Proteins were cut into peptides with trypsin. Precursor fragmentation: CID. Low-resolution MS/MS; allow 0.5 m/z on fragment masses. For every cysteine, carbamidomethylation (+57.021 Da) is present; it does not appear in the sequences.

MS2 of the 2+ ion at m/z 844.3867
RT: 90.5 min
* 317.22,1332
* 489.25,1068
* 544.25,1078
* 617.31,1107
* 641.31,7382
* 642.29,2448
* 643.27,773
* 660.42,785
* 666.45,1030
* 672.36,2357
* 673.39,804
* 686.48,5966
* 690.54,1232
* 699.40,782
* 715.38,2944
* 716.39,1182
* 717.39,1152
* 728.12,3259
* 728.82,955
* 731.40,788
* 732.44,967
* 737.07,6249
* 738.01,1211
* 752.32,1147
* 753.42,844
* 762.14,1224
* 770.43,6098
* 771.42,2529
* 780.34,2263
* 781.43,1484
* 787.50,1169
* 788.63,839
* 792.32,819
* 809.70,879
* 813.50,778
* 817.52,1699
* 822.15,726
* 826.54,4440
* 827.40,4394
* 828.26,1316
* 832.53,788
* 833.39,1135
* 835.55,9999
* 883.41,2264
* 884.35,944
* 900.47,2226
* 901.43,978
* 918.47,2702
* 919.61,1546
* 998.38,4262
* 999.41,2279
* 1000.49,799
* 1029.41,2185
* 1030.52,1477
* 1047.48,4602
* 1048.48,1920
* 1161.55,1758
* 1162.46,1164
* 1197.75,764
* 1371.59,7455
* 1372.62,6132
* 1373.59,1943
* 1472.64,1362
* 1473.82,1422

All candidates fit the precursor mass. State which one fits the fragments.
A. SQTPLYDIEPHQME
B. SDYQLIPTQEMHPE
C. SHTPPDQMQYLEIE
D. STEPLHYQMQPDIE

SQTPLYDIEPHQME, listed as A. Counting the matched b and y ions gives 14 for A, 4 for B, 2 for C and 4 for D.

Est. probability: 99%
Annotated peaks: 317.22 (b3); 544.25 (y4); 641.31 (y5); 642.29 (y5 isotope); 672.36 (b6-H2O); 686.48 (y11++); 737.07 (y12++); 752.32 (y6-H2O); 770.43 (y6); 771.42 (y6 isotope); 835.55 (parent-H2O++); 883.41 (y7); 884.35 (y7 isotope); 900.47 (b8-H2O); 918.47 (b8); 919.61 (b8 isotope); 998.38 (y8); 999.41 (y8 isotope); 1029.41 (b9-H2O); 1047.48 (b9); 1048.48 (b9 isotope); 1161.55 (y9); 1162.46 (y9 isotope); 1371.59 (y11); 1372.62 (y11 isotope); 1472.64 (y12); 1473.82 (y12 isotope)